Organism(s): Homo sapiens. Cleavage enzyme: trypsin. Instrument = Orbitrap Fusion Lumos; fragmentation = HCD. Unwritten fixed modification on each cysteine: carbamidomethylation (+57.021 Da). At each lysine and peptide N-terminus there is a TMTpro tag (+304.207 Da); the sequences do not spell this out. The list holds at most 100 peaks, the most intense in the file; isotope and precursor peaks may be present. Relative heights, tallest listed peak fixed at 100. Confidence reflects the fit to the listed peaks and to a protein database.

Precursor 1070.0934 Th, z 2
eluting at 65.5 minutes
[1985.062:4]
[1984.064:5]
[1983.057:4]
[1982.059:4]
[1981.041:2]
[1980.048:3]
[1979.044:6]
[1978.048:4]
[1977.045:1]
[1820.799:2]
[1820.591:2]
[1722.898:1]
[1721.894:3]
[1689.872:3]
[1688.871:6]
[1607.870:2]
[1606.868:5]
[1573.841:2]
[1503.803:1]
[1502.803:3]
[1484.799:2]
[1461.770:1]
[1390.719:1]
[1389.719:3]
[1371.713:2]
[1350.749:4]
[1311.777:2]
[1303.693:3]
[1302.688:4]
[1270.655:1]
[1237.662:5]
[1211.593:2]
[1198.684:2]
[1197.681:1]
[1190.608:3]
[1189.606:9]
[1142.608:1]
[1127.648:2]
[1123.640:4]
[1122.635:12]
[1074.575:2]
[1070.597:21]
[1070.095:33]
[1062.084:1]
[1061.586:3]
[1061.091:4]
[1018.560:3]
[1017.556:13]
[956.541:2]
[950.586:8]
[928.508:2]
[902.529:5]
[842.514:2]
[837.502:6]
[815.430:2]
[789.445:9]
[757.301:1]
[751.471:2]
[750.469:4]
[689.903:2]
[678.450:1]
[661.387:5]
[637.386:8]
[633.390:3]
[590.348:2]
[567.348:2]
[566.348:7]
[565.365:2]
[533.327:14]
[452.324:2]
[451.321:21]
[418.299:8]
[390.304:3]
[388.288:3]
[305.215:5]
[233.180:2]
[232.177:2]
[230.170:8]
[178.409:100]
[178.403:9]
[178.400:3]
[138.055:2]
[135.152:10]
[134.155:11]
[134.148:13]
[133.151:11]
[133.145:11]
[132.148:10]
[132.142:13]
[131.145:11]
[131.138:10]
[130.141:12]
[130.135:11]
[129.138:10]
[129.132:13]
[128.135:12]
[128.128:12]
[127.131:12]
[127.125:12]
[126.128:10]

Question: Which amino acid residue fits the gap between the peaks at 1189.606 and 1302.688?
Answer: It works out to 113.082, which fits leucine or isoleucine (L/I) (residue mass 113.084).

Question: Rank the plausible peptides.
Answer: LDGAQLDGDLSLADK
Posterior probability: 99%

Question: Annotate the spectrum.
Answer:
451.321,y1
566.348,y2
637.386,y3
750.469,y4
837.502,y5
950.586,y6
1122.635,y8
1237.662,y9
1350.749,y10
1606.868,y13
1721.894,y14
418.299,b1
533.327,b2
590.348,b3
661.387,b4
789.445,b5
902.529,b6
1017.556,b7
1074.575,b8
1189.606,b9
1302.688,b10
1389.719,b11
1502.803,b12
1573.841,b13
1688.871,b14
1461.770,y11-17
1371.713,b11-18
1484.799,b12-18
390.304,a1
633.390,a4
1061.091,precursor-18(2+)
1070.095,precursor(2+)
305.215,intact tag
126.128,tag reporter
127.125,tag reporter
127.131,tag reporter
128.128,tag reporter
128.135,tag reporter
129.132,tag reporter
129.138,tag reporter
130.135,tag reporter
130.141,tag reporter
131.138,tag reporter
131.145,tag reporter
132.142,tag reporter
132.148,tag reporter
133.145,tag reporter
133.151,tag reporter
134.148,tag reporter
134.155,tag reporter
135.152,tag reporter
452.324,y1 isotope
567.348,y2 isotope
751.471,y4 isotope
1018.560,b7 isotope
1061.586,precursor-18(2+) isotope
1062.084,precursor-18(2+) 2nd isotope
1070.597,precursor(2+) isotope
1123.640,y8 isotope
1190.608,b9 isotope
1303.693,b10 isotope
1390.719,b11 isotope
1503.803,b12 isotope
1607.870,y13 isotope
1689.872,b14 isotope
1722.898,y14 isotope

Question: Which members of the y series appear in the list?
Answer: y1, y2, y3, y4, y5, y6, y8, y9, y10, y13 and y14.